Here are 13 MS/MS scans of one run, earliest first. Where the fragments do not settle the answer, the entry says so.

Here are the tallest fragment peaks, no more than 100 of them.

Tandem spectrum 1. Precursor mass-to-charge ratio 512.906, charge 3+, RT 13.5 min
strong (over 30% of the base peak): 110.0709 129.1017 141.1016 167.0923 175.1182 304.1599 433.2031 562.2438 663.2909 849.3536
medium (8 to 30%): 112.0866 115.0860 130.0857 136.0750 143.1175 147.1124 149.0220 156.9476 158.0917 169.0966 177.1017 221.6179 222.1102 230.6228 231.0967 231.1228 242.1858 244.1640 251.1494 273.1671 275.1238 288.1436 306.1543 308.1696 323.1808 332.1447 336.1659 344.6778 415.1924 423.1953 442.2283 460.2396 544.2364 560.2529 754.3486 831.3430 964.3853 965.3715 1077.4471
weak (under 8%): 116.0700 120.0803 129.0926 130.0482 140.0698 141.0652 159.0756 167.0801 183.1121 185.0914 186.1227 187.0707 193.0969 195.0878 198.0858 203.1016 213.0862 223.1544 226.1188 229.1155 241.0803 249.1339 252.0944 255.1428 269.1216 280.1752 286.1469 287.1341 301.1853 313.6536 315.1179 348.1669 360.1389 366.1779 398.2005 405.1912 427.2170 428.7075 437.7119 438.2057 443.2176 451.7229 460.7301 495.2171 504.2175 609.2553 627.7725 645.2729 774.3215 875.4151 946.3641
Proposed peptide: [Carbamidomethyl]-KHHLDGETEEER
Assignment confidence: likely
Identified fragments: 175.1182: y1; 304.1599: y2; 433.2031: y3; 562.2438: y4; 663.2909: y5; 849.3536: y7; 964.3853: y8; 186.1227: b1; 323.1808: b2; 460.2396: b3; 230.6228: b3^2+; 344.6778: b5^2+; 437.7119: b7^2+; 158.0917: y1-NH3; 286.1469: y2-H2O; 287.1341: y2-NH3; 415.1924: y3-H2O; 544.2364: y4-H2O; 774.3215: y6-H2O; 831.3430: y7-H2O; 946.3641: y8-H2O; 306.1543: b2-NH3; 442.2283: b3-H2O; 443.2176: b3-NH3; 221.6179: b3-H2O^2+; 222.1102: b3-NH3^2+; 336.1659: b5-NH3^2+; 428.7075: b7-H2O^2+; 159.0756: int(GE-CO); 187.0707: int(GE); 203.1016: int(ET-CO); 213.0862: int(ET-H2O); 223.1544: int(HL-CO); 229.1155: int(LD); 231.0967: int(ET); 251.1494: int(HL); 275.1238: int(HH); 360.1389: int(ETE); 366.1779: int(HLD); 423.1953: int(HLDG); 110.0709: immonium H; 112.0866: immonium R-NH3

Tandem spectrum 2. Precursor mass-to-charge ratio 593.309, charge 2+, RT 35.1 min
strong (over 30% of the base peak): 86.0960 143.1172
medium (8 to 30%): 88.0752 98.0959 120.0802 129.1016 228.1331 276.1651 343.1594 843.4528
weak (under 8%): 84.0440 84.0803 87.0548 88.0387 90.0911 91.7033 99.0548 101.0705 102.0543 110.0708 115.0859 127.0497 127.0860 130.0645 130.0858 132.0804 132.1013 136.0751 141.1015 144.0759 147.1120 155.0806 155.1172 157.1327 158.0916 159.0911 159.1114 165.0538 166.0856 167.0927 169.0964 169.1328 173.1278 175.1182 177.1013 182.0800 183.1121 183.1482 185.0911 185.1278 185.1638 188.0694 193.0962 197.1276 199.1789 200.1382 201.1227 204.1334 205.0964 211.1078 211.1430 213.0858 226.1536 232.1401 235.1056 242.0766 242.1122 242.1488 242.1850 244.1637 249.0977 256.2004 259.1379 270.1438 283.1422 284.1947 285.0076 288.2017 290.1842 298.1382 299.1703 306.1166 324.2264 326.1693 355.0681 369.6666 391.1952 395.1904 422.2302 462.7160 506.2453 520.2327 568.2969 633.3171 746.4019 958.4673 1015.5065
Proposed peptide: [Carbamidomethyl]-LGDPLLEDTR
Assignment confidence: likely
Next best: [Carbamidomethyl]-IGDPLLEDTR - long shot
I/L variants: identical fragment masses.
Identified fragments for the first candidate: 175.1182: y1; 276.1651: y2; 391.1952: y3; 520.2327: y4; 633.3171: y5; 746.4019: y6; 843.4528: y7; 422.2302: y7^2+; 1015.5065: y9; 228.1331: b2; 343.1594: b3; 158.0916: y1-NH3; 259.1379: y2-NH3; 143.1172: a1; 200.1382: a2; 183.1482: int(PL-CO); 185.0911: int(DP-CO); 211.1430: int(PL); 213.0858: int(DP); 324.2264: int(PLL); 326.1693: int(DPL); 568.2969: int(PLLED); 84.0440: immonium E-H2O; 86.0960: immonium L/I; 88.0387: immonium D; 102.0543: immonium E

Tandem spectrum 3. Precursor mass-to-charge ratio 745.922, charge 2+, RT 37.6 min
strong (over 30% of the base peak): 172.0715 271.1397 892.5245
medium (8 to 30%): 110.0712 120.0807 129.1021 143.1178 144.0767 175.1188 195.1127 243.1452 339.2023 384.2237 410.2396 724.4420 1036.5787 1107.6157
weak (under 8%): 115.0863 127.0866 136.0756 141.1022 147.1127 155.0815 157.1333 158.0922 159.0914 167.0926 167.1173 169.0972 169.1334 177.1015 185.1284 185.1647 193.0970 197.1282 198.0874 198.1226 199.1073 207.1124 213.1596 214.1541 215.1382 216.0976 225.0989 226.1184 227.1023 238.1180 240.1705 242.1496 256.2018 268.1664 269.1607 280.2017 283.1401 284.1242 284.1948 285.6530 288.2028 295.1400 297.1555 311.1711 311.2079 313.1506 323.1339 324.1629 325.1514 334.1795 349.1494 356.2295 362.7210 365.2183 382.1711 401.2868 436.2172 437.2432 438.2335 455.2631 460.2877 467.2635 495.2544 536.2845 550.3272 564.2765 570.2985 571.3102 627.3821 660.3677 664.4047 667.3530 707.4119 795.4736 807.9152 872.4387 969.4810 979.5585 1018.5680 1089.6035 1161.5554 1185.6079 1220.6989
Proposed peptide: [Carbamidomethyl]-GGVIAGSPAPPELIR
Assignment confidence: likely
Identified fragments: 175.1188: y1; 288.2028: y2; 401.2868: y3; 627.3821: y5; 724.4420: y6; 795.4736: y7; 892.5245: y8; 979.5585: y9; 1036.5787: y10; 1107.6157: y11; 1220.6989: y12; 172.0715: b2; 271.1397: b3; 384.2237: b4; 455.2631: b5; 158.0922: y1-NH3; 707.4119: y6-NH3; 1018.5680: y10-H2O; 1089.6035: y11-H2O; 144.0767: a2; 243.1452: a3; 356.2295: a4; 141.1022: int(PA-CO); 157.1333: int(IA-CO); 167.1173: int(PP-CO); 169.0972: int(PA); 185.1284: int(IA); 185.1647: int(VI-CO); 195.1127: int(PP); 198.0874: int(AGS-H2O); 199.1073: int(PE-CO); 213.1596: int(VI); 216.0976: int(AGS); 227.1023: int(PE); 242.1496: int(IAG); 284.1948: int(VIA); 313.1506: int(AGSP); 550.3272: int(PPELI)

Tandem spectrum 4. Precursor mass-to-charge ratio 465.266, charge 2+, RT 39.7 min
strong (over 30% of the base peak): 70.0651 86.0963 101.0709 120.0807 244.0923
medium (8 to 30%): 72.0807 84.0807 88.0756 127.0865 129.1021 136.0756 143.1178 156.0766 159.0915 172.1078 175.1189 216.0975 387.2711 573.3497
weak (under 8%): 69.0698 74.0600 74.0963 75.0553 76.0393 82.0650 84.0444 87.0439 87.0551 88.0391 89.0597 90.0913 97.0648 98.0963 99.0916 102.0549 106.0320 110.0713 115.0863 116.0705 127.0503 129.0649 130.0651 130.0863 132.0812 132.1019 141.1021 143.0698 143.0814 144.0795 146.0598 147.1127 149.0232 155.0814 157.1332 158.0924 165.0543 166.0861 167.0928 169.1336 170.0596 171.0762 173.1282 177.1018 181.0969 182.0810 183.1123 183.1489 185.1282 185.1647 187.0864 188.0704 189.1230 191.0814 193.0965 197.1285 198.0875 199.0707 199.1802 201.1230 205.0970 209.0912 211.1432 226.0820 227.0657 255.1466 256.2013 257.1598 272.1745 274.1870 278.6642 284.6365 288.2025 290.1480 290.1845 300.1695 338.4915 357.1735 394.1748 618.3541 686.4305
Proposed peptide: [Carbamidomethyl]-ADIWLVR
Assignment confidence: likely
Identified fragments: 175.1189: y1; 274.1870: y2; 387.2711: y3; 573.3497: y4; 686.4305: y5; 129.0649: b1; 244.0923: b2; 357.1735: b3; 158.0924: y1-NH3; 257.1598: y2-NH3; 278.6642: y4-NH3^2+; 226.0820: b2-H2O; 101.0709: a1; 216.0975: a2; 272.1745: int(IW-CO); 300.1695: int(IW); 72.0807: immonium V; 86.0963: immonium L/I; 88.0391: immonium D; 159.0915: immonium W

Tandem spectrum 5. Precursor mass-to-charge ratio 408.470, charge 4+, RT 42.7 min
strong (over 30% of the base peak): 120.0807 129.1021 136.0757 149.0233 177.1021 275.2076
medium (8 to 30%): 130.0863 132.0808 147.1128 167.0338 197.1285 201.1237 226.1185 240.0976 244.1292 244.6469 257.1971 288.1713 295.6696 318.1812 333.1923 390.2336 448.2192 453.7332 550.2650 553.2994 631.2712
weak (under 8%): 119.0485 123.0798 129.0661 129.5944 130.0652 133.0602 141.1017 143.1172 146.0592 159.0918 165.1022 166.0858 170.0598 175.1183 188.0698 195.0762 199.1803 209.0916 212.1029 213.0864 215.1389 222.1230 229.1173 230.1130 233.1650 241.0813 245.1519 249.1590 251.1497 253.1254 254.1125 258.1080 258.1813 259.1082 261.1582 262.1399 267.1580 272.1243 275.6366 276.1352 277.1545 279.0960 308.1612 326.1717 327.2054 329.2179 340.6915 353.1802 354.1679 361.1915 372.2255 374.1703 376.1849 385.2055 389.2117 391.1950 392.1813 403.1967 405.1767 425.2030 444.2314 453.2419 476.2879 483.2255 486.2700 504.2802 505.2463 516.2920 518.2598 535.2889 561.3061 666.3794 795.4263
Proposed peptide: [Carbamidomethyl]-FKDIFQEIYDKK
Assignment confidence: likely
Identified fragments: 147.1128: y1; 275.2076: y2; 390.2336: y3; 553.2994: y4; 277.1545: y4^2+; 666.3794: y5; 795.4263: y6; 333.1923: b2; 448.2192: b3; 561.3061: b4; 129.1021: y1-H2O; 130.0863: y1-NH3; 257.1971: y2-H2O; 258.1813: y2-NH3; 129.5944: y2-NH3^2+; 372.2255: y3-H2O; 535.2889: y4-H2O; 389.2117: y6-H2O^2+; 453.2419: y7-H2O^2+; 453.7332: y7-NH3^2+; 177.1021: a1; 201.1237: int(DI-CO); 229.1173: int(DI); 230.1130: int(QE-CO); 233.1650: int(IF-CO); 240.0976: int(QE-H2O); 244.1292: int(KD); 258.1080: int(QE); 261.1582: int(IF); 276.1352: int(FQ); 279.0960: int(YD); 376.1849: int(DIF); 392.1813: int(IYD); 405.1767: int(FQE); 504.2802: int(KDIF); 518.2598: int(IFQE); 120.0807: immonium F; 136.0757: immonium Y

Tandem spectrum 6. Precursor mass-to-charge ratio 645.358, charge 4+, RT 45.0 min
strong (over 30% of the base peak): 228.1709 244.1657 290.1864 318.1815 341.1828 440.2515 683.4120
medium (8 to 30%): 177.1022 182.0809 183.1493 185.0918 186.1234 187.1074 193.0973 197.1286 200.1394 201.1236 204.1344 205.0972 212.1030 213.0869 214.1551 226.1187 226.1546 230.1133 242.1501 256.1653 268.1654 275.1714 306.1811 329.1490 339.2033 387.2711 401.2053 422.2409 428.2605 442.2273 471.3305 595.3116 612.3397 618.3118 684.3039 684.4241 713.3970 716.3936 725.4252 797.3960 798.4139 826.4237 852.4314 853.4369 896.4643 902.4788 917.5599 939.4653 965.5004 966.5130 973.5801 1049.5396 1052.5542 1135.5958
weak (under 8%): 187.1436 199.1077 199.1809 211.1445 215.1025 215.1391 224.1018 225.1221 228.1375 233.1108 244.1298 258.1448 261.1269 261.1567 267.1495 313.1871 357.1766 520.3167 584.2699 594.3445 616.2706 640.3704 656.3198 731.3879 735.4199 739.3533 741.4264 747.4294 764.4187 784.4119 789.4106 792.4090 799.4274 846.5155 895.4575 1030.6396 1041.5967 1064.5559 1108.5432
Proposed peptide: [Carbamidomethyl]-VVLNDGHFIPALGFGTTVPDKVPK
Assignment confidence: long shot
Identified fragments: 244.1657: y2; 471.3305: y4; 683.4120: y6; 1041.5967: y10; 256.1653: b2; 792.4090: b7; 939.4653: b8; 1052.5542: b9; 226.1546: y2-H2O; 789.4106: b15-NH3^2+; 228.1709: a2

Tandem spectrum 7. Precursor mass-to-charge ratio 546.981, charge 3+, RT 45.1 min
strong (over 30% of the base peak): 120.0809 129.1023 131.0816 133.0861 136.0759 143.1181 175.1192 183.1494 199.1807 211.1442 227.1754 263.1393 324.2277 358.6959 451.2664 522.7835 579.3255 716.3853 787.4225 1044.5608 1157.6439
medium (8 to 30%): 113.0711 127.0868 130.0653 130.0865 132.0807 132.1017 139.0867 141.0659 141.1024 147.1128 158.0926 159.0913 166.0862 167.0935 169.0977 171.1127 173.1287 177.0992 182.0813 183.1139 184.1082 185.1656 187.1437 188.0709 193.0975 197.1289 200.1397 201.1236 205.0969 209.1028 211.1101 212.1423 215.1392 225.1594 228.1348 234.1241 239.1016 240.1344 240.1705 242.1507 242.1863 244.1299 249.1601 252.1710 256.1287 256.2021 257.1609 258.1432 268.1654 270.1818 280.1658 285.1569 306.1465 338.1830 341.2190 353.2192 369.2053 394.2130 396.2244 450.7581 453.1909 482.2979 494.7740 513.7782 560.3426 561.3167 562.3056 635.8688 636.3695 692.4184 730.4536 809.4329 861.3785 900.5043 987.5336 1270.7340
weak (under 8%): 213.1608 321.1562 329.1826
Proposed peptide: [Carbamidomethyl]-TPILLGSLAHQIYR
Assignment confidence: toss-up
Identified fragments: 175.1192: y1; 338.1830: y2; 451.2664: y3; 579.3255: y4; 716.3853: y5; 358.6959: y5^2+; 787.4225: y6; 394.2130: y6^2+; 900.5043: y7; 450.7581: y7^2+; 987.5336: y8; 1044.5608: y9; 522.7835: y9^2+; 1157.6439: y10; 1270.7340: y11; 635.8688: y11^2+; 256.1287: b2; 482.2979: b4; 158.0926: y1-NH3; 321.1562: y2-NH3; 561.3167: y4-H2O; 513.7782: y9-H2O^2+; 131.0816: a1; 228.1348: a2; 341.2190: a3; 240.1344: int(LGS-H2O); 258.1432: int(LGS); 324.2277: int(PIL); 329.1826: int(GSLA); 136.0759: immonium Y; 636.3695: y11^2+ iso1

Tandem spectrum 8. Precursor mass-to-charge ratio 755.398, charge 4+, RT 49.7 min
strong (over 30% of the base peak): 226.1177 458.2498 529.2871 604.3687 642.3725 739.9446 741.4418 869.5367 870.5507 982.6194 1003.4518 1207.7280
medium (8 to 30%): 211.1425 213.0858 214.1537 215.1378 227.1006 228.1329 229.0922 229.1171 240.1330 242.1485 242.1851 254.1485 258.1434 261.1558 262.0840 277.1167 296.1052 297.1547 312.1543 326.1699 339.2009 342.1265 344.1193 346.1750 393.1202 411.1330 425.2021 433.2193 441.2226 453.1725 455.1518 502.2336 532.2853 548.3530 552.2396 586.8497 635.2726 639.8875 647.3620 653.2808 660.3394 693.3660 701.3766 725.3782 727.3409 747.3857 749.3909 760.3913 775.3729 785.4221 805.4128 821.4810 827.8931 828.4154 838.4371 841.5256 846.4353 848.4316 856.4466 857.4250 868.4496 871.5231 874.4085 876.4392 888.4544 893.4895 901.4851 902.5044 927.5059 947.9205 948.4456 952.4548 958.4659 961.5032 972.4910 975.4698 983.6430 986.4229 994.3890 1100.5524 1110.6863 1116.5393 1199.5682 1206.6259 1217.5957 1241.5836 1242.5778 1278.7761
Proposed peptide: [Carbamidomethyl]-GNDQVRFELTC[Carbamidomethyl]YSLAPQIKVIAPWR
Assignment confidence: toss-up
Identified fragments: 458.2498: y3; 529.2871: y4; 642.3725: y5; 741.4418: y6; 869.5367: y7; 982.6194: y8; 1110.6863: y9; 1207.7280: y10; 604.3687: y10^2+; 1278.7761: y11; 639.8875: y11^2+; 739.9446: y13^2+; 821.4810: y14^2+; 901.4851: y15^2+; 229.0922: b2; 344.1193: b3; 727.3409: b6; 874.4085: b7; 1003.4518: b8; 502.2336: b8^2+; 1116.5393: b9; 1217.5957: b10; 441.2226: y3-NH3; 455.1518: b4-NH3; 986.4229: b8-NH3; 1199.5682: b10-H2O; 975.4698: a8; 214.1537: int(QI-CO); 215.1378: int(LT); 226.1177: int(PQ); 228.1329: int(QV); 242.1485: int(QI); 242.1851: int(IK); 262.0840: int(TC[Carbamidomethyl]); 277.1167: int(FE); 297.1547: int(APQ); 339.2009: int(PQI); 393.1202: int(C[Carbamidomethyl]YS-H2O); 411.1330: int(C[Carbamidomethyl]YS); 433.2193: int(RFE); 532.2853: int(VRFE)

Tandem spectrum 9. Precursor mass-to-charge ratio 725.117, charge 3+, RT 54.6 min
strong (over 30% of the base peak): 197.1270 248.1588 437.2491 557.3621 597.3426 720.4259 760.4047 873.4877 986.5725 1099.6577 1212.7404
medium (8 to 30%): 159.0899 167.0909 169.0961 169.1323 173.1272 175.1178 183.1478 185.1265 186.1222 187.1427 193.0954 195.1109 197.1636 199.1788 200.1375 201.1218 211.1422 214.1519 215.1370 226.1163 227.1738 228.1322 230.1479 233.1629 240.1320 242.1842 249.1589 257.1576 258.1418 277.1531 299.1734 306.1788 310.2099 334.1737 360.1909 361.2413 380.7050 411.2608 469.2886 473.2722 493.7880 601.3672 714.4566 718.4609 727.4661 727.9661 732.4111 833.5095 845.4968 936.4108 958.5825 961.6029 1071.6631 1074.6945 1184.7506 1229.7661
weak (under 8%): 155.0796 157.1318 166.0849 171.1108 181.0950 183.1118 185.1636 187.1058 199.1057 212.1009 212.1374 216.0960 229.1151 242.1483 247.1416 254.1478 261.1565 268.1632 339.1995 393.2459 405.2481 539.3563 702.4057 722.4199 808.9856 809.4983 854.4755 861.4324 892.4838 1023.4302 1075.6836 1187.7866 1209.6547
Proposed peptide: [Carbamidomethyl]-RALAQYLLLLKLYPVLTK
Assignment confidence: likely
Identified fragments: 248.1588: y2; 361.2413: y3; 557.3621: y5; 720.4259: y6; 833.5095: y7; 961.6029: y8; 1074.6945: y9; 469.2886: b4; 597.3426: b5; 299.1734: b5^2+; 760.4047: b6; 380.7050: b6^2+; 873.4877: b7; 437.2491: b7^2+; 986.5725: b8; 493.7880: b8^2+; 1099.6577: b9; 1212.7404: b10; 727.4661: b12^2+; 808.9856: b13^2+; 230.1479: y2-H2O; 539.3563: y5-H2O; 718.4609: b12-H2O^2+; 732.4111: a6; 845.4968: a7; 958.5825: a8; 1071.6631: a9; 1184.7506: a10; 157.1318: int(AL-CO); 169.1323: int(PV-CO); 185.1265: int(AL); 187.1427: int(LT-CO); 197.1270: int(PV); 199.1788: int(LL-CO); 215.1370: int(LT); 227.1738: int(LL); 242.1842: int(LK); 249.1589: int(YL-CO); 277.1531: int(YL); 310.2099: int(PVL); 360.1909: int(YPV); 405.2481: int(KLY); 411.2608: int(PVLT); 473.2722: int(LYPV); 727.9661: b12^2+ iso1

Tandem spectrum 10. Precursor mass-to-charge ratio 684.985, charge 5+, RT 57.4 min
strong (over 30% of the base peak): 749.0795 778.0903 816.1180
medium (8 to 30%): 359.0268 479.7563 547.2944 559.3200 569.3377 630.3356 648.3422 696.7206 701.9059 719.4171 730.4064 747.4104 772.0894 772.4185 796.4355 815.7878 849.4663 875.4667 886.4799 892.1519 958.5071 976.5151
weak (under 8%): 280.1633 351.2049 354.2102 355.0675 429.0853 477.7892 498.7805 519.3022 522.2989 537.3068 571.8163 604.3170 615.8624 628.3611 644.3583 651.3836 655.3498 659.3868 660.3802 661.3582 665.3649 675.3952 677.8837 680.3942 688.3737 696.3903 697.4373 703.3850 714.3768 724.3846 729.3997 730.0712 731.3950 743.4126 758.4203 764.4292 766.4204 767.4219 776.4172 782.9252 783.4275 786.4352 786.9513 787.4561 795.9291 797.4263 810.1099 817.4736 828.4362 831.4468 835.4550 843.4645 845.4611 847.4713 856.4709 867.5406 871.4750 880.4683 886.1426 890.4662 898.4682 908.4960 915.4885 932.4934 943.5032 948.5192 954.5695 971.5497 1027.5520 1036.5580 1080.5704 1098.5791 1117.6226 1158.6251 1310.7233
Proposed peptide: not identified

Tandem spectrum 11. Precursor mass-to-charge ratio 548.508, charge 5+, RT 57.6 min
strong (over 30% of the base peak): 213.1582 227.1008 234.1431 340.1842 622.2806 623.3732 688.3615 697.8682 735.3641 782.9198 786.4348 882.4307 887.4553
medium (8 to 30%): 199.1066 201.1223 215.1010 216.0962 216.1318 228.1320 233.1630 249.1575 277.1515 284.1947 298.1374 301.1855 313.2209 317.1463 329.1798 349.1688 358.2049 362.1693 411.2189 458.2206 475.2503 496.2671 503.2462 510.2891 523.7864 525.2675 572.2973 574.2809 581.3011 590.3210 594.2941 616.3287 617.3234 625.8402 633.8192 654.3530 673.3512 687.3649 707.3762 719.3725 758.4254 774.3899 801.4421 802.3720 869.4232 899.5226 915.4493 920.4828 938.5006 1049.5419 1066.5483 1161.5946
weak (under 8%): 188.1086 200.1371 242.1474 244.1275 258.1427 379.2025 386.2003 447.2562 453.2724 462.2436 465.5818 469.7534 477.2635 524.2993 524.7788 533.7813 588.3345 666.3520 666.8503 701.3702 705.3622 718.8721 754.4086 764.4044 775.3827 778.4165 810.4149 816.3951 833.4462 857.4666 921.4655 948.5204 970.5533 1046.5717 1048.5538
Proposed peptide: IVAPELYIAVGISGAIQH[Carbamidomethyl]LAGMKDSK
Assignment confidence: long shot
Next best: IVAPELYIAVGISGAIQHLAGM[Carbamidomethyl]KDSK - long shot
Positional isomers that this scan does not fully resolve.
Identified fragments for the first candidate: 234.1431: y2; 349.1688: y3; 477.2635: y4; 920.4828: y18^2+; 213.1582: b2; 284.1947: b3; 510.2891: b5; 623.3732: b6; 786.4348: b7; 899.5226: b8; 970.5533: b9; 216.1318: y2-H2O; 216.0962: int(SGA); 228.1320: int(AVG); 242.1474: int(GAI); 258.1427: int(GIS); 298.1374: int(APE); 329.1798: int(ISGA); 340.1842: int(PEL); 411.2189: int(APEL); 447.2562: int(YIAV); 503.2462: int(PELY); 616.3287: int(PELYI); 687.3649: int(PELYIA)

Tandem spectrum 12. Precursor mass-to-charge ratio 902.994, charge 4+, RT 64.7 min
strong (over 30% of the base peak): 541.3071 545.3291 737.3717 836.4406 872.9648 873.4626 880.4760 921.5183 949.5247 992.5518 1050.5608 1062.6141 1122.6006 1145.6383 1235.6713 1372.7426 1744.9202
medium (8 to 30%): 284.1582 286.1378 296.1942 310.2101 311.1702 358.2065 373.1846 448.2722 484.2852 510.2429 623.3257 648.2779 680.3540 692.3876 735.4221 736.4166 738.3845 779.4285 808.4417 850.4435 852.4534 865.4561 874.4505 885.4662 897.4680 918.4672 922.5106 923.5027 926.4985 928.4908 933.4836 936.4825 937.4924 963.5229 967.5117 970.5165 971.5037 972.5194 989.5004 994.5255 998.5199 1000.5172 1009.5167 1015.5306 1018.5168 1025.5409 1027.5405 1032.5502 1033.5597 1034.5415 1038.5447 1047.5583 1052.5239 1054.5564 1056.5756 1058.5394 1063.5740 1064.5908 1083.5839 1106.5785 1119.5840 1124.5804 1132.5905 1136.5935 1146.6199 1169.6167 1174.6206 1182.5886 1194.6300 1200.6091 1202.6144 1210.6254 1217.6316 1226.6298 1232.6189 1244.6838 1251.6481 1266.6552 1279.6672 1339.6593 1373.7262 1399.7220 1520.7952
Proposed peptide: VHLGC[Carbamidomethyl]LGVILTVTLQC[Carbamidomethyl]VPQFHLLETSFPSTLK isolated at M+1
Assignment confidence: very likely
Identified fragments: 448.2722: y4; 545.3291: y5; 692.3876: y6; 779.4285: y7; 880.4760: y8; 1009.5167: y9; 1122.6006: y10; 1235.6713: y11; 1372.7426: y12; 1744.9202: y15; 872.9648: y15^2+; 680.3540: b6; 737.3717: b7; 836.4406: b8; 949.5247: b9; 1062.6141: b10; 1145.6383: b11-H2O; 923.5027: b17-H2O^2+; 972.5194: b18-NH3^2+; 808.4417: a8; 286.1378: int(PST); 373.1846: int(PQF); 510.2429: int(PQFH); 623.3257: int(PQFHL); 736.4166: int(PQFHLL); 873.4626: y15^2+ iso1

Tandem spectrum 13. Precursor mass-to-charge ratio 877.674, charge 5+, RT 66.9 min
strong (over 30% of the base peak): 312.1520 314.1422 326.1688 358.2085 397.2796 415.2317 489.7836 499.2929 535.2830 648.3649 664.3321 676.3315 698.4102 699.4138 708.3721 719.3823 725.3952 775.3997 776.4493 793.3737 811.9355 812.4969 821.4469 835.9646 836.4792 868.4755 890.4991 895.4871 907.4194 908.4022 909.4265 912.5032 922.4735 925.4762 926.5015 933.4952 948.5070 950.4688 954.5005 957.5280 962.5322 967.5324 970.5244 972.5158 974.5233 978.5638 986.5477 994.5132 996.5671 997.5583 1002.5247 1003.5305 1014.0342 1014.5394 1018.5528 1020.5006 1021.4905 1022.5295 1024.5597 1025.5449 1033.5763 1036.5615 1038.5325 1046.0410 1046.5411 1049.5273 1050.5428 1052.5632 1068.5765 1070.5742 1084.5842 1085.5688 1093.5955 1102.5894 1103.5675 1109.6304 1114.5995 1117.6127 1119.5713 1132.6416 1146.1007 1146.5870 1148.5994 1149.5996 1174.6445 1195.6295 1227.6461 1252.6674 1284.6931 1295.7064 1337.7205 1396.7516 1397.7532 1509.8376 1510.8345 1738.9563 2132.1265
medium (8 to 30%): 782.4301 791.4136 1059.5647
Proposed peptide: AHLNDLENIVPFLGIGLLYSLSGPDLSTALM[Oxidation]HFRIFVGAR isolated at M+1
Assignment confidence: likely
Next best: AHLNDLENIVPFLGIGLLYSLSGP[Oxidation]DLSTALMHFRIFVGAR isolated at M+1 - long shot
Positional isomers that this scan does not fully resolve.
Identified fragments for the first candidate: 925.4762: y16^2+; 1002.5247: y18^2+; 1046.0410: y19^2+; 1102.5894: y20^2+; 1146.1007: y21^2+; 1227.6461: y22^2+; 1510.8345: y28^2+; 1738.9563: y32^2+; 664.3321: b6; 793.3737: b7; 907.4194: b8; 1020.5006: b9; 1119.5713: b10; 970.5244: y18-CH4SO^2+; 1093.5955: y20-H2O^2+; 1195.6295: y22-CH4SO^2+; 1046.5411: y19^2+ iso1

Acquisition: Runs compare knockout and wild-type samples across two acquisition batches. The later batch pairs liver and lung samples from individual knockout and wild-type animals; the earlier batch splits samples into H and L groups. Conditions of this sample: genotype: wild type. Digestion was done with trypsin. MS/MS fragmentation: HCD.